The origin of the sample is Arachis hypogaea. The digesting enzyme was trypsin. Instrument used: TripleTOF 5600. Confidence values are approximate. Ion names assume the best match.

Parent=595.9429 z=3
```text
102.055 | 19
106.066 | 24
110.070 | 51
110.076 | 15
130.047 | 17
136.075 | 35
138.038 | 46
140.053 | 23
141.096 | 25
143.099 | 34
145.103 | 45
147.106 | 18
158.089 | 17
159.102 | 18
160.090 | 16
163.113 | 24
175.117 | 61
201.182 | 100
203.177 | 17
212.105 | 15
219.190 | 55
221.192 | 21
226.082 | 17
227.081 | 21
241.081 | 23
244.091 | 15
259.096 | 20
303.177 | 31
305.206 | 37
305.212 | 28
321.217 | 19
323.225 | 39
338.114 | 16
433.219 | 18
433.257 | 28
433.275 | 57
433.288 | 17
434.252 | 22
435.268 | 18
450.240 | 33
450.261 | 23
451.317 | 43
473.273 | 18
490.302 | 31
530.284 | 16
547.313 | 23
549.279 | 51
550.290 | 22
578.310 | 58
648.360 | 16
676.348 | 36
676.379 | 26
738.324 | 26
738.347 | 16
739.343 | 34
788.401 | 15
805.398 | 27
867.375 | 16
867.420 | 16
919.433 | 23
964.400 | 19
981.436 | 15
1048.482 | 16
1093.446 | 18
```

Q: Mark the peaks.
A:
* 175.117 = y1
* 578.310 = y4
* 433.275 = b1
* 676.348 = b4
* 450.240 = y3
* 303.177 = y2
* 490.302 = b2
* 305.212 = tag ion
* 805.398 = b5
* 738.324 = y5
* 547.313 = b3
* 919.433 = b6
* 102.055 = Imm-E
* 964.400 = y7-NH3
* 473.273 = b2-NH3
* 1093.446 = y8-NH3
* 433.219 = y3-NH3
* 226.082 = internal GGE-H2O
* 867.375 = y6
* 648.360 = a4
* 530.284 = b3-NH3
* 1048.482 = b7
* 244.091 = internal GGE
* 981.436 = y7

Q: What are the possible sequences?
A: (itraq8)-QGGEENEC(cam)QFQR 99%

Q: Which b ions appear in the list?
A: b1, b2, b3, b4, b5, b6 and b7.

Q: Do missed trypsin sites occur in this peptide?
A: Zero missed sites.